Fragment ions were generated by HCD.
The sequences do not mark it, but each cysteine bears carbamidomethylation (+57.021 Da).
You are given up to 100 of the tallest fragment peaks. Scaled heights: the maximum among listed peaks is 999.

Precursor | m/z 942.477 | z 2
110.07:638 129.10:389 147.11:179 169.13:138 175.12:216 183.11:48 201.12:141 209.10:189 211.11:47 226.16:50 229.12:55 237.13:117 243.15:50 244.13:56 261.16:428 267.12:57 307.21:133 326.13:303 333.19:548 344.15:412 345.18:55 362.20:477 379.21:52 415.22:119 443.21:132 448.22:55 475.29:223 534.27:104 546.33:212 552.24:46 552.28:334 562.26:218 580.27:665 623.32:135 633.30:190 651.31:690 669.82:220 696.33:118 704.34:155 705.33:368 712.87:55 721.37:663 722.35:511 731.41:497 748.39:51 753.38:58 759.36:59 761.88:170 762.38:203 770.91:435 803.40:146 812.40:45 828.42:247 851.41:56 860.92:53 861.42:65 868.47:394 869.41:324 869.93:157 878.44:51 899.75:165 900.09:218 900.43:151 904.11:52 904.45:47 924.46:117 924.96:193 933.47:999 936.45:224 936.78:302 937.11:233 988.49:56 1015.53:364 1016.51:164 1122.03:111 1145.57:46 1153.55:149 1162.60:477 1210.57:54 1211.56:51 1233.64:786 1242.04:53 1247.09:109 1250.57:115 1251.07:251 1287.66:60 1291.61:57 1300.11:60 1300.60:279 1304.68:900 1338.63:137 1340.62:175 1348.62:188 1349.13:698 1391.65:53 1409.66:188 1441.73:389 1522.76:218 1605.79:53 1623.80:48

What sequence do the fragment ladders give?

With m/z 942.477 and charge 2+, the precursor has a neutral mass of 1882.939 Da.

y series, reading in from the C-terminus, initial value water plus a proton (19.018):
y1 147.11: +128.09 = K
y2 261.16: +114.05 = N
y3 362.20: +101.04 = T
y4 475.29: +113.09 = L/I
y5 546.33: +71.04 = A
y7 731.41: +185.08 = a gap, perhaps A + N, or G + Q
y8 868.47: +137.06 = H
y9 1015.53: +147.06 = F
y10 1162.60: +147.07 = F
y11 1233.64: +71.04 = A
y12 1304.68: +71.04 = A
y13 1441.73: +137.05 = H
Spacing between the final y ion and MH+: 442.22 = residues not identified by this step

Starting from a proton (1.007), the b series reads from the N-terminus:
b2 229.12: +228.11 = a gap, perhaps D + L/I, or E + V, or M + P
b3 344.15: +115.03 = D
b4 443.21: +99.06 = V
b5 580.27: +137.06 = H
b6 651.31: +71.04 = A
b7 722.35: +71.04 = A
b8 869.41: +147.06 = F
b10 1153.55: +284.14 = a gap, perhaps F + H, or Q + R
b11 1210.57: +57.02 = G
b12 1338.63: +128.06 = Q
b13 1409.66: +71.03 = A
b14 1522.76: +113.10 = L/I
b15 1623.80: +101.04 = T
From the final b ion to the whole peptide (MH+ minus water): 242.14 = a gap, perhaps E + L/I, or K + N

Sequence with mass gaps: [228.11]DVHAAFFHGQALTNK. I and L are not distinguished.

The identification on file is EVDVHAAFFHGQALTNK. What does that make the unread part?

Gap 228.11 -> EV (228.111)
The peptide's calculated mass is 1882.933 Da.

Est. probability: 0.99
Fragment ions:
933.47	prec-H2O 2+
1304.68	y12
1233.64	y11
651.31	b6
580.27	b5
721.37	y13 2+
110.07	imm(H)
722.35	b7
731.41	y7
362.20	y3
1162.60	y10
770.91	y14 2+
261.16	y2
344.15	b3
868.47	y8
1441.73	y13
129.10	y1-H2O
705.33	b13 2+
1015.53	y9
552.28	a5
869.41	b8
326.13	b3-H2O
828.42	y15 2+
475.29	y4
669.82	b12 2+
562.26	b5-H2O
1522.76	b14
546.33	y5
762.38	b14 2+ M+1
633.30	b6-H2O
209.10	HA internal
1409.66	b13
147.11	y1
761.88	b14 2+
704.34	b7-H2O
1153.55	b10
803.40	b15-H2O 2+
201.12	a2
1338.63	b12
623.32	a6
443.21	b4
415.22	a4
696.33	b13-H2O 2+
237.13	VH internal
861.42	b16-NH3 2+ M+1
1287.66	y12-NH3
851.41	b8-H2O
244.13	y2-NH3
229.12	b2
345.18	y3-NH3
712.87	y13-NH3 2+
1210.57	b11
1605.79	b15-H2O
860.92	b16-NH3 2+
1391.65	b13-H2O
379.21	VHAA internal
243.15	y2-H2O
1623.80	b15
211.11	b2-H2O
1145.57	y10-NH3
812.40	b15 2+